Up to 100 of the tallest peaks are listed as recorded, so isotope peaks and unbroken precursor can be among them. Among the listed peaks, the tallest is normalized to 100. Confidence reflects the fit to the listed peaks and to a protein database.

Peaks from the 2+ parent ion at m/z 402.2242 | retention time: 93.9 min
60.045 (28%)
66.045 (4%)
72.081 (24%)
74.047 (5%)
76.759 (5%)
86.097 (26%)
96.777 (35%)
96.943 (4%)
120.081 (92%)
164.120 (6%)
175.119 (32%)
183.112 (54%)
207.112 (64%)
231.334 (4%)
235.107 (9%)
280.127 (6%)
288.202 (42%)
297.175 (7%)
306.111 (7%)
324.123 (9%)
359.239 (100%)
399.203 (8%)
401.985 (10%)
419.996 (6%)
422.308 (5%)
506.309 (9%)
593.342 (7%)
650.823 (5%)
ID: [Gln->pyro-Glu]-QVSFALR
Probability correct: 99%
Chemical formula: C37H58N10O10 | Monoisotopic mass: 802.4337 Da | Matched intensity: 82% | Protein: Dihydroxy-acid dehydratase (ilvD, P05791) | Protein positions: 588-594 | Species: Escherichia coli | Observed mass: 802.434 Da
Fragment ions:
359.239 → y3
120.081 → imm. F
207.112 → internal SF-CO
183.112 → a2
288.202 → y2
175.119 → y1
60.045 → imm. S
86.097 → imm. L/I
72.081 → imm. V
506.309 → y4
235.107 → internal SF
297.175 → y5++
593.342 → y5
280.127 → b3-H2O

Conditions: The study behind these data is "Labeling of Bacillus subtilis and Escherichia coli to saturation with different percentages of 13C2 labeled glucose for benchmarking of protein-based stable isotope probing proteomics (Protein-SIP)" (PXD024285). The study's record names Escherichia coli and Bacillus subtilis subsp. subtilis 6051-HGW. Recorded for this sample: strain: K12; material: cells; medium: M9 minimal medium with glucose; treatment: glucose-2-13C labeling; dose: 0% 13C2 glucose (natural abundance). The peptides result from digestion with trypsin. The measurements used Q Exactive Plus as the mass spectrometer and HCD for fragmentation.